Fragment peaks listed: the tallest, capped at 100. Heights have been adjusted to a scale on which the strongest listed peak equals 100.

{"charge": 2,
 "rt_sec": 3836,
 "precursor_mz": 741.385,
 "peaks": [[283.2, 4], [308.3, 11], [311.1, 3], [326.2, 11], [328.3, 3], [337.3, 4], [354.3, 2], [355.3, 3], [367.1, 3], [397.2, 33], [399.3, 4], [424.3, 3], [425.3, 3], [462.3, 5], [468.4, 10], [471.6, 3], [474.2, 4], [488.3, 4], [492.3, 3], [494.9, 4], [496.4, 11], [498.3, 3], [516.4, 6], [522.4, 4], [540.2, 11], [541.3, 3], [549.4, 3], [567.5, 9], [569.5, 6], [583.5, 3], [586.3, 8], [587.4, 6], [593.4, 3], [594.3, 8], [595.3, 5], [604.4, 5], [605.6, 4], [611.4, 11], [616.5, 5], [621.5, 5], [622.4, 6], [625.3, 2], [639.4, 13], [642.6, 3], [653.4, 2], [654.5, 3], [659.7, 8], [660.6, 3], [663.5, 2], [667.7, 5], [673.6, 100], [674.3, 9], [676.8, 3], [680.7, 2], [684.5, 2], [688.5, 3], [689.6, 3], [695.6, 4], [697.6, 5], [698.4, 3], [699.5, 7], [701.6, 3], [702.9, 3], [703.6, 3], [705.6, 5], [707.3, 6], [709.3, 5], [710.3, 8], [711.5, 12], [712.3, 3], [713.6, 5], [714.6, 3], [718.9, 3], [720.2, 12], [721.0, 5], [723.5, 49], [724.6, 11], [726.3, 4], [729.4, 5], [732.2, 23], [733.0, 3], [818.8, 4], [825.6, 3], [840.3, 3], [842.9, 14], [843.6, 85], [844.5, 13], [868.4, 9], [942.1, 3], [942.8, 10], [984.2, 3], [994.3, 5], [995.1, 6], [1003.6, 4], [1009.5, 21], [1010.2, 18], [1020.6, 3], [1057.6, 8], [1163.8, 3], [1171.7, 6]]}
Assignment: YFNDVPNAVAHVK[Label:13C(6)15N(2)] [confident]
Modifications: a heavy SILAC label on K13; Chemical formula: C62[13C]6H100N16[15N]2O19; Bonds covered: 5 of 12; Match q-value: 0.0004; Protein's organism: Staphylococcus aureus; Residues whose order the peaks leave open: Y1-F2, P6-V9, A10-K13
Fragment annotation: {"283.2": "a2", "311.1": "b2", "397.2": "a3", "425.3": "b3", "462.3": "y4", "522.4": "b4-H2O", "540.2": "b4", "541.3": "b4 13C", "611.4": "a5", "621.5": "b5-H2O", "622.4": "b5-NH3", "639.4": "b5", "843.6": "y8", "844.5": "y8 13C", "942.8": "y9", "1003.6": "b9-NH3", "1020.6": "b9", "1057.6": "y10", "1171.7": "y11"}

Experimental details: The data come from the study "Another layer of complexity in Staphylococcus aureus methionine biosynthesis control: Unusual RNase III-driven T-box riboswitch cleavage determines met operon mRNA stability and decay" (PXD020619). Species of origin: Staphylococcus aureus subsp. aureus str. Newman. The protease here was trypsin. The data were collected using CID fragmentation. Fragment tolerance: 0.5 m/z.